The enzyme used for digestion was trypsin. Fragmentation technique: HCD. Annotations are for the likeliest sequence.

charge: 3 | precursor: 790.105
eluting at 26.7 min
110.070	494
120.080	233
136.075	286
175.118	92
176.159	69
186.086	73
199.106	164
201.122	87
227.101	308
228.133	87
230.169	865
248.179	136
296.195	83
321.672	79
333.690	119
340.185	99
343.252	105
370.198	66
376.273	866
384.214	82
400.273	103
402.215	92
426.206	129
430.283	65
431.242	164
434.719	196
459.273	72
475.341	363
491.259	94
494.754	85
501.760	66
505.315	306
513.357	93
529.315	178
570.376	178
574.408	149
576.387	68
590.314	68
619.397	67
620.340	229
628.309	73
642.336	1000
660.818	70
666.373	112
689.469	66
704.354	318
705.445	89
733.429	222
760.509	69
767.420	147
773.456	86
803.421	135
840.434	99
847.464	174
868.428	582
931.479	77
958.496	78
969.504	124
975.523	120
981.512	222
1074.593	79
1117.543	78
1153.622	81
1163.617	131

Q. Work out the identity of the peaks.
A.
| m/z | ion |
|---|---|
| 376.27 | y1 |
| 505.32 | y2 |
| 620.34 | y3 |
| 733.43 | y4 |
| 847.46 | y5 |
| 975.52 | y6 |
| 1074.59 | y7 |
| 431.24 | b2 |
| 642.34 | b4 |
| 868.43 | b6 |
| 981.51 | b7 |
| 958.50 | y6-17 |
| 1163.62 | b9-18 |
| 840.43 | a6 |
| 340.19 | PEL internal |
| 230.17 | cleaved tag |

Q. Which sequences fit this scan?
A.
#1 (+229.16)-NSPNPELLSLVQNLDEK(+229.16)	99%

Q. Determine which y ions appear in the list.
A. y1, y2, y3, y4, y5, y6 and y7.

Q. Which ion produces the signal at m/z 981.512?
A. m/z 981.512 corresponds to b7, i.e. the first 7 residues (NSPNPEL), charge 1+.